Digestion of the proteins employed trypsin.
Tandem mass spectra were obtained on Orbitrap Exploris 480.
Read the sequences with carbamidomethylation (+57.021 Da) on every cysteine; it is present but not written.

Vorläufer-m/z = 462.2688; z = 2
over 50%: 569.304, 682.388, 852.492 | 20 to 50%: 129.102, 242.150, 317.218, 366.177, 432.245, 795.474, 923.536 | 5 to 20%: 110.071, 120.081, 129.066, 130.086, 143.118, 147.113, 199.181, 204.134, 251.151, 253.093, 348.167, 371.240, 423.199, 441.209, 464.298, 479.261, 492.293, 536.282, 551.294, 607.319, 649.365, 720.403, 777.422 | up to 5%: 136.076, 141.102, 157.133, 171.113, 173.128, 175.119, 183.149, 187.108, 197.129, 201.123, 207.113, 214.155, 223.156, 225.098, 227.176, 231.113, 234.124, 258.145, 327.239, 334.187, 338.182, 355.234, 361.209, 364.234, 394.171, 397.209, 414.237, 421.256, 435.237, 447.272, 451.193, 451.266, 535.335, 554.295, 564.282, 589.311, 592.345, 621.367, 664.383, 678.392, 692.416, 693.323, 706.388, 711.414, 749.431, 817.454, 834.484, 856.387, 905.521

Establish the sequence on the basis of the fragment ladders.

Since the precursor at m/z 462.2688 has charge 2+, its neutral mass is 922.523 Da.

The y ladder begins at 19.018 (water plus a proton) and is read from the C-terminus:
y1 147.113: +128.095 = K
y2 204.134: +57.021 = G
y3 317.218: +113.084 = L/I
y4 432.245: +115.027 = D
y5 569.304: +137.059 = H
y6 682.388: +113.084 = L/I
y7 795.474: +113.086 = L/I
y8 852.492: +57.018 = G
Interval from the last y ion to the full peptide (MH+): 71.04 = A

From the N-terminus, the b series, with one proton (1.007) as its origin:
b ion 129.066: +128.059 = a gap that fits Q, or A + G (order open)
b ion 242.150: +113.084 = L/I
b ion 355.234: +113.084 = L/I
b ion 492.293: +137.059 = H
b ion 607.319: +115.026 = D
b ion 720.403: +113.084 = L/I
b ion 777.422: +57.019 = G
What is left from the last b ion to MH+ less water: 128.10 = K

Match: AGLLHDLGK, calculated mass 922.524 Da. The ladders do not distinguish L from I.

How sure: firm, 98%
Peaks accounted for: 147.113 -> y1 | 204.134 -> y2 | 317.218 -> y3 | 432.245 -> y4 | 569.304 -> y5 | 682.388 -> y6 | 795.474 -> y7 | 852.492 -> y8 | 129.066 -> b2 | 242.150 -> b3 | 355.234 -> b4 | 492.293 -> b5 | 607.319 -> b6 | 720.403 -> b7 | 777.422 -> b8 | 129.102 -> y1-H2O | 130.086 -> y1-NH3 | 187.108 -> y2-NH3 | 414.237 -> y4-H2O | 551.294 -> y5-H2O | 664.383 -> y6-H2O | 834.484 -> y8-H2O | 589.311 -> b6-H2O | 214.155 -> a3 | 327.239 -> a4 | 464.298 -> a5 | 749.431 -> a8 | 923.536 -> prec | 143.118 -> internal GL-CO | 171.113 -> internal GL | 199.181 -> internal LL-CO | 223.156 -> internal LH-CO | 225.098 -> internal HD-CO | 227.176 -> internal LL | 251.151 -> internal LH | 253.093 -> internal HD | 364.234 -> internal LLH | 366.177 -> internal LHD | 421.256 -> internal GLLH | 423.199 -> internal HDLG | 479.261 -> internal LLHD | 110.071 -> immonium H